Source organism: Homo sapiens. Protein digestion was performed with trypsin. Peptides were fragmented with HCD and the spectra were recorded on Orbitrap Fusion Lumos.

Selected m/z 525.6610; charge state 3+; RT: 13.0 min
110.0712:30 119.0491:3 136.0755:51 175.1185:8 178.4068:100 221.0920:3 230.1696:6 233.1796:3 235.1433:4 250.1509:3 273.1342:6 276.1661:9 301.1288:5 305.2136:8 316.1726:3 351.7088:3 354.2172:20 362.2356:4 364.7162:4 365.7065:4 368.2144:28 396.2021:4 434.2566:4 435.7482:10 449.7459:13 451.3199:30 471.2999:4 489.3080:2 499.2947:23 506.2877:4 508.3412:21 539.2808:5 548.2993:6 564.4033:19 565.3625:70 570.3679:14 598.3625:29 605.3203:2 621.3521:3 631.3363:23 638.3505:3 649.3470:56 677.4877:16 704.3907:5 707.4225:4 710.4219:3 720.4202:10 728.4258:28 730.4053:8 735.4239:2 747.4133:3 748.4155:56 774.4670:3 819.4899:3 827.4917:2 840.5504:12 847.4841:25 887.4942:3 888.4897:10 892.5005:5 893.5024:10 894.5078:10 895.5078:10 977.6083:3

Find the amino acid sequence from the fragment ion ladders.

Charge 3+ and m/z 525.6610 put the neutral mass of the precursor at 1573.961 Da.

y series read C-terminus first; origin at water plus a proton (19.018):
y1 451.3199: +432.3021 = K(+304.21)
y2 564.4033: +113.0834 = L/I
y3 677.4877: +113.0844 = L/I
y4 840.5504: +163.0627 = Y
y5 977.6083: +137.0579 = H
From the last y ion to the whole peptide (MH+): 597.36 = a gap, perhaps H + R, after taking off the terminal +304.21

b series, N-terminal end first, starting from the mass of a proton (1.007):
b1 362.2356: +361.2283 = G with the terminal +304.21
b2 499.2947: +137.0591 = H
b3 598.3625: +99.0678 = V
b4 735.4239: +137.0614 = H

The matching sequence is [TMTpro]-GHVHYLIK[TMTpro], which has a calculated mass of 1573.959 Da. Caveat: nothing in these steps tells L from I.

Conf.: 99%
Fragment matches:
451.3199	y1
564.4033	y2
677.4877	y3
840.5504	y4
977.6083	y5
489.3080	y5²⁺
362.2356	b1
499.2947	b2
250.1509	b2²⁺
598.3625	b3
735.4239	b4
368.2144	b4²⁺
449.7459	b5²⁺
506.2877	b6²⁺
471.2999	a2
570.3679	a3
707.4225	a4
110.0712	imm H
136.0755	imm Y
305.2136	intact tag